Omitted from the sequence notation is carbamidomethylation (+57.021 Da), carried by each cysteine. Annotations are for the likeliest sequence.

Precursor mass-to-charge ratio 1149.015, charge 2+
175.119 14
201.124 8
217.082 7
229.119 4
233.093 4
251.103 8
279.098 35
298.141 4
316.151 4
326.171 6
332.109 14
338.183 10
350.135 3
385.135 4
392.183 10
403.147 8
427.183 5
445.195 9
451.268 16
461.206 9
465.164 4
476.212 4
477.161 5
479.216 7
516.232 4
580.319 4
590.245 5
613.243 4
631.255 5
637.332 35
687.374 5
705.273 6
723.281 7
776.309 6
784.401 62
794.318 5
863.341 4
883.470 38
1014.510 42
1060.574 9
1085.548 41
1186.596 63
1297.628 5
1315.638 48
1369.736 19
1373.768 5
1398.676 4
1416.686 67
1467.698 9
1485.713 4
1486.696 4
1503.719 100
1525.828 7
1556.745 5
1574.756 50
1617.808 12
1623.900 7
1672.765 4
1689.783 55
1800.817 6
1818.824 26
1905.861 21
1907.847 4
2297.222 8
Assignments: 175.12 is y1, 201.12 is LS internal, 217.08 is SE internal, 229.12 is DL internal, 251.10 is a2, 279.10 is b2, 298.14 is DLS-H2O internal, 316.15 is DLS internal, 332.11 is SED internal, 338.18 is y2, 392.18 is b3, 403.15 is SEDA internal, 445.20 is DLSE internal, 451.27 is y3, 461.21 is b4-H2O, 479.22 is b4, 590.25 is b5-H2O, 637.33 is y5, 705.27 is b6-H2O, 723.28 is b6, 776.31 is b7-H2O, 784.40 is y6, 794.32 is b7, 863.34 is b8-H2O, 883.47 is y7, 1014.51 is y8, 1085.55 is y9, 1186.60 is y10, 1297.63 is y11-H2O, 1315.64 is y11, 1398.68 is y12-H2O, 1416.69 is y12, 1485.71 is y13-H2O, 1486.70 is y13-NH3, 1503.72 is y13, 1556.75 is y14-H2O, 1574.76 is y14, 1672.77 is y15-NH3, 1689.78 is y15, 1800.82 is y16-H2O, 1818.82 is y16, 1905.86 is y17
Sequence: YDLSEDASTETAMVFGELYR
Reliability: 99%
Mods: none
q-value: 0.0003
Organism: Streptomyces rimosus
Neutral mass: 2296.015 Da
Order taken from the database: Y1-D2, G16-E17

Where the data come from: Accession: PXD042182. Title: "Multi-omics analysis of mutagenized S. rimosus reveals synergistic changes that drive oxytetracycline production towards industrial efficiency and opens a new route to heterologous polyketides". The sample material stems from Streptomyces rimosus subsp. rimosus. The peptides come from proteins digested with trypsin. The mass spectrometer was Q Exactive HF. Charge deconvolution was applied to those fragments whose charge was readable.